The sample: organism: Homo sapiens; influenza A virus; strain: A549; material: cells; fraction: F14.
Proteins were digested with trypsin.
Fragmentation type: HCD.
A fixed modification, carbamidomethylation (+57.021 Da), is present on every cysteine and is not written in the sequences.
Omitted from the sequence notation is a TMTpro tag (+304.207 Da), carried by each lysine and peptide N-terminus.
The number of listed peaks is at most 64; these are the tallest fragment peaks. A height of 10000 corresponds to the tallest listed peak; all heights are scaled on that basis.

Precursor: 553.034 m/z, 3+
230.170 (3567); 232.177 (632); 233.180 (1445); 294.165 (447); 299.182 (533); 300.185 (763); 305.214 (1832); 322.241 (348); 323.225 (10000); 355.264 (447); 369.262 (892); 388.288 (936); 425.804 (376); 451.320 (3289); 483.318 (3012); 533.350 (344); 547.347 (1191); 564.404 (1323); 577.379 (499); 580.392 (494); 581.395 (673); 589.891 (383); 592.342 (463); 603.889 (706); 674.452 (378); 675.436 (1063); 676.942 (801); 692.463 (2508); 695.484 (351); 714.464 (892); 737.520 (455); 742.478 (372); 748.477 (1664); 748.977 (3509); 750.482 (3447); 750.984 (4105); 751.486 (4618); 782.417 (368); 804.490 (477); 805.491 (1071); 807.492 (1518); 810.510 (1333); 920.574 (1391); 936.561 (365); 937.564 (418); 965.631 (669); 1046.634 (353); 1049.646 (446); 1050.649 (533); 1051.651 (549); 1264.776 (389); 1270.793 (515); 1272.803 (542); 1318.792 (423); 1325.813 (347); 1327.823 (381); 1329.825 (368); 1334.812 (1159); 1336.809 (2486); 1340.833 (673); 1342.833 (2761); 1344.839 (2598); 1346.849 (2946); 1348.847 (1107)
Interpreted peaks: 305.214 whole tag | 369.262 b_1^2+ | 425.804 b_2^2+ | 451.320 y_1 | 483.318 b_3^2+ | 603.889 b_6^2+ | 674.452 y_4-18 | 675.436 y_4-17 | 692.463 y_4 | 737.520 b_1 | 807.492 y_5 | 920.574 y_6 | 965.631 b_3
Candidates:
  KLDGLAK 60%
  KLDGALK 25%